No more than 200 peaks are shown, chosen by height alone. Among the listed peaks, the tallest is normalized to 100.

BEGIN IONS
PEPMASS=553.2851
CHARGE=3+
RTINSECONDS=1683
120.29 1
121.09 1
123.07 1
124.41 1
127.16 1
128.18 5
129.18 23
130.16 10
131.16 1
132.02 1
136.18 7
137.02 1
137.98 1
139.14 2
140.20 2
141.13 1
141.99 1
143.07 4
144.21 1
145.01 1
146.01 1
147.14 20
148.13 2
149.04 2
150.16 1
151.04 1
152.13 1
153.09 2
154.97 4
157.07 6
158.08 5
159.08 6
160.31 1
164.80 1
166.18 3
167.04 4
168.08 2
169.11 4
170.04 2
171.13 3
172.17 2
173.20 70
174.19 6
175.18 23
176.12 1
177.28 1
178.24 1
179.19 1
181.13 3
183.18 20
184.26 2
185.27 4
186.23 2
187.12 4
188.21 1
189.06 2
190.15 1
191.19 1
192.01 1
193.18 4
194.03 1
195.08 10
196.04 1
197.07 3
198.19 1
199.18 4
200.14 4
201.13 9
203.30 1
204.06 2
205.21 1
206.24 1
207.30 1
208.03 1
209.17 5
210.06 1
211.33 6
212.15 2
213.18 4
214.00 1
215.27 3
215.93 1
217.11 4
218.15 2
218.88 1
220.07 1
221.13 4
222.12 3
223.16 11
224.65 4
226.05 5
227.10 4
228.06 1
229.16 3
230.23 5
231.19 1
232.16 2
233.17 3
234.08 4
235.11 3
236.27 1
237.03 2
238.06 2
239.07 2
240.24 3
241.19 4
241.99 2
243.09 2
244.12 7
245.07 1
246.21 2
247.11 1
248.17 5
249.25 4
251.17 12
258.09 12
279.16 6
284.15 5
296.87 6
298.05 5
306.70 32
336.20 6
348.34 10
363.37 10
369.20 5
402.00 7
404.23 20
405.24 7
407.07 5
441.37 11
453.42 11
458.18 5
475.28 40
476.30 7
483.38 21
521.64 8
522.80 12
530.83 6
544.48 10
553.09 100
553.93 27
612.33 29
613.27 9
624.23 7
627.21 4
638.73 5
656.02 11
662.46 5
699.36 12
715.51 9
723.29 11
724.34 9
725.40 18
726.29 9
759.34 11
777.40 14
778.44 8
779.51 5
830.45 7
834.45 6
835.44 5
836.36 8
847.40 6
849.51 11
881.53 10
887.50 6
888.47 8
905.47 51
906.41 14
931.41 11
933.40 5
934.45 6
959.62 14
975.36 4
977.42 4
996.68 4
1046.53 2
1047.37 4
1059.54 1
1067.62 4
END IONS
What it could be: {"PIHGADADGVLHAGTAR": 0.99}
PTMs: none; Monoisotopic mass: 1656.8332 Da; Precursor error: +0.2 ppm; From protein: Phosphoribosylamine--glycine ligase (purD, I7GFT2); Position in protein: 347-363; Organism: Mycolicibacterium smegmatis; Observed mass: 1656.833 Da; Termini: one end was not made by the enzyme; Residues whose order the peaks leave open: P1-H3, G4-D6, A7-D8, G14-T15
Identified fragments:
ion	m/z
y1-H2O	157.07
y1	175.18
a2	183.18
b2-H2O	193.18
y2	246.21
y6²⁺	306.70
b3	348.34
y7²⁺	363.37
y4	404.23
y9²⁺	441.37
y5	475.28
y6	612.33
y6 isotope	613.27
y14²⁺	656.02
y7	725.40
y7 isotope	726.29
b8-H2O	759.34
b8	777.40
b8 isotope	778.44
b9	834.45
y9	881.53
b10	933.40
b11	1046.53
y11	1067.62

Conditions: Species of origin: Mycolicibacterium smegmatis. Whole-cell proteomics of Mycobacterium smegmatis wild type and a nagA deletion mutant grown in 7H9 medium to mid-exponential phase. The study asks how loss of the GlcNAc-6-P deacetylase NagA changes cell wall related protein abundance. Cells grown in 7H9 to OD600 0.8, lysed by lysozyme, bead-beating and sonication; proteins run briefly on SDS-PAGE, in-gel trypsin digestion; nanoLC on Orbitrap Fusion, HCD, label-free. The sample: material: whole cells; medium: Middlebrook 7H9; time: mid-exponential phase (OD600 0.8); genotype: wild type. Enzymatic digestion was performed using trypsin. Acquisition instrument: Orbitrap Fusion. Fragments were measured at unit resolution, so match them within 0.5 m/z.